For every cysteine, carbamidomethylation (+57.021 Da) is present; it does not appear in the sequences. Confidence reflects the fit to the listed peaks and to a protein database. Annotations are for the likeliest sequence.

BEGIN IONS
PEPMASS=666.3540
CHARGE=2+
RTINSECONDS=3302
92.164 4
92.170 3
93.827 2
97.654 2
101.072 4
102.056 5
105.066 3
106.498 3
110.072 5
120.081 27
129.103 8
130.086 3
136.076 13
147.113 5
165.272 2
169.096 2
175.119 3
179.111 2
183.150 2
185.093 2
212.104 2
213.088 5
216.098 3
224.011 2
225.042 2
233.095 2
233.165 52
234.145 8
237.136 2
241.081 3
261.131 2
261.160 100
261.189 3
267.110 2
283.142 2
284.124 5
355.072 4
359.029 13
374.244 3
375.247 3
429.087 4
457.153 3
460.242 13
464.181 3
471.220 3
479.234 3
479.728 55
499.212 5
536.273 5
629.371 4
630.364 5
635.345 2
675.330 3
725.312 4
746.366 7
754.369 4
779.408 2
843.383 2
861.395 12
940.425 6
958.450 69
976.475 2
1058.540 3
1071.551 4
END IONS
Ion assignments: 147.113 y1 +K, 234.145 y2 +S, 460.242 y4 +PE, 675.330 y6 +SQ, 746.366 y7 +A, 861.395 y8 +N[+0.9840], 958.450 y9 +P, 479.728 y9(2+), 536.273 y10(2+) +I, 261.160 b2 +FL, 374.244 b3 +I, 129.103 y1-H2O, 130.086 y1-NH3, 843.383 y8-H2O, 233.165 a2, 185.093 int(PN[+0.9840]-CO), 213.088 int(PN[+0.9840]), 216.098 int(SQ), 284.124 int(PN[+0.9840]A), 499.212 int(PN[+0.9840]ASQ), 101.072 immonium Q, 102.056 immonium E, 120.081 immonium F
Putative IDs:
#1 FLIPN[+0.9840]ASQPESK	very high, 99%
Matched intensity: 74% | Bond coverage: 8 of 11 | Protein's organism: Mus musculus

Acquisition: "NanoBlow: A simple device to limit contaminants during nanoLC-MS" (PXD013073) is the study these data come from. Sampled organism(s): Mus musculus. Digest: trypsin. Peptides were fragmented with HCD and the spectra were recorded on Q Exactive.